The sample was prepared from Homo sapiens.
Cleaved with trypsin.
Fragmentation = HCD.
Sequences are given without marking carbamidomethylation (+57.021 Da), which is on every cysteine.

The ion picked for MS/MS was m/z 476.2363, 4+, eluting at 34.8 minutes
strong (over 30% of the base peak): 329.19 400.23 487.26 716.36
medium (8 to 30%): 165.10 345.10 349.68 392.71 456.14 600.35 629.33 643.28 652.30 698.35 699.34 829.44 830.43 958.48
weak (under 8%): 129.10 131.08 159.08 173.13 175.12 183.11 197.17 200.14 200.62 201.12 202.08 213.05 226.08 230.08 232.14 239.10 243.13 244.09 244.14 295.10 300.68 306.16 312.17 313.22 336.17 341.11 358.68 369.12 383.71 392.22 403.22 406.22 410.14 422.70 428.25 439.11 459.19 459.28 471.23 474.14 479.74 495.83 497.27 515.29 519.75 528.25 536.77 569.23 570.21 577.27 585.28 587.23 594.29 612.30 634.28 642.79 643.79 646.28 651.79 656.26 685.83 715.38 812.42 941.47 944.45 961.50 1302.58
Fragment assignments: y1 +R = 175.12, y2 +G = 232.14, y3 +P = 329.19, y3++ = 165.10, y4 +A = 400.23, y4++ = 200.62, y5 +S = 487.26, y5++ = 244.14, y6 +L = 600.35, y6++ = 300.68, y7 +D = 715.38, y9 +ND = 944.45, b2 +KA = 200.14, b3 +L = 313.22, b4 +D = 428.25, b5 +S = 515.29, b6 +N = 629.33, b7 +S = 716.36, b7++ = 358.68, b8 +L = 829.44, b9 +E = 958.48, b9++ = 479.74, b10++ +N = 536.77, b11++ +D = 594.29, b12 +D = 1302.58, b12++ = 651.79, y3-NH3 = 312.17, b2-NH3 = 183.11, b5-H2O = 497.27, b6-NH3 = 612.30, b6-H2O++ = 306.16, b7-H2O = 698.35, b7-NH3 = 699.34, b7-H2O++ = 349.68, b8-NH3 = 812.42, b8-H2O++ = 406.22, b9-NH3 = 941.47, b9-NH3++ = 471.23, b10-NH3++ = 528.25, b11-H2O++ = 585.28, b12-H2O++ = 642.79, b12-NH3++ = 643.28, internal SA-CO = 131.08, internal SA = 159.08, internal SL-CO = 173.13, internal SL = 201.12, internal SN = 202.08, internal EN-H2O = 226.08, internal ND = 230.08, internal LE = 243.13, internal EN = 244.09, internal NDD = 345.10, internal ENDD = 474.14, b12++ isotope = 652.30
Rank 1: KALDSNSLENDDLSAPGR (confidence 99%)
Calculated mass: 1900.9126 Da
Explained intensity: 86%
Backbone bonds with an ion: 16 of 17
Species: Homo sapiens
Residues the ladder does not order: K1-A2